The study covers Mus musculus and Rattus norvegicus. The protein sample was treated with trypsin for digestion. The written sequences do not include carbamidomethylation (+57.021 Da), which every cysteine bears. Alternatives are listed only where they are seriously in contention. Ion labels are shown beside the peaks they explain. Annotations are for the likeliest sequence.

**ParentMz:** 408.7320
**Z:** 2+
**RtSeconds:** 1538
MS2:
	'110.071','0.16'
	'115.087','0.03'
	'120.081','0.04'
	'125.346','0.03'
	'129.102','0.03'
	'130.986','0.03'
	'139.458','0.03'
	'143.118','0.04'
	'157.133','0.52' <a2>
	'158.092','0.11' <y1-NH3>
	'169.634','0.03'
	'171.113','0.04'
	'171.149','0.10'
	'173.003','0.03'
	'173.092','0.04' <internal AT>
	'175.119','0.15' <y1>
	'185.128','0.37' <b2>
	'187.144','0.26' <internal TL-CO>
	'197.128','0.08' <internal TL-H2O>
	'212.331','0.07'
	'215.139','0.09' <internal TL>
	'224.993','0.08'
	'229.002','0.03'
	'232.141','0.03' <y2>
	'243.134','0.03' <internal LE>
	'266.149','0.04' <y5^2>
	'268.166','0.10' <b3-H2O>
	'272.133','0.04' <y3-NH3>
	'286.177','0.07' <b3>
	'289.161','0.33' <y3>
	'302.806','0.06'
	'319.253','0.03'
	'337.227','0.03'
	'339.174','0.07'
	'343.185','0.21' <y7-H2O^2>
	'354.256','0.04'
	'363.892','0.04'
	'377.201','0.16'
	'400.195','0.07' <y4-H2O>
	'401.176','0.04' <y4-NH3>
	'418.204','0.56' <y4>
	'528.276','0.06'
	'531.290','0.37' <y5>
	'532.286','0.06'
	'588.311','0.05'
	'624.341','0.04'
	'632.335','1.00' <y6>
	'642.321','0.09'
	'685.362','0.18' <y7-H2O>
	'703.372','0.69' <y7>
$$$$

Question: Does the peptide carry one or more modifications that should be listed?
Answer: The answer is no.

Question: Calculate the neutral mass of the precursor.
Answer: Computed: 815.449 Da. Method: (m/z − 1.00728) × 2.

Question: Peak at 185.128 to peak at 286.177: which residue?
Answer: Gap 101.049: threonine (T), residue mass 101.048.

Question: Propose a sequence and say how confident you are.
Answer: IATLEGGR, very high

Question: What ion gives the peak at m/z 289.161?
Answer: m/z 289.161 = y3; the last 3 residues (GGR), charge 1+.

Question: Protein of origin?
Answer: Transmembrane protein 132A (Tmem132a, Q80WF4, Rattus norvegicus), residues 587 to 594; the same sequence is also encoded elsewhere (other genes: 1).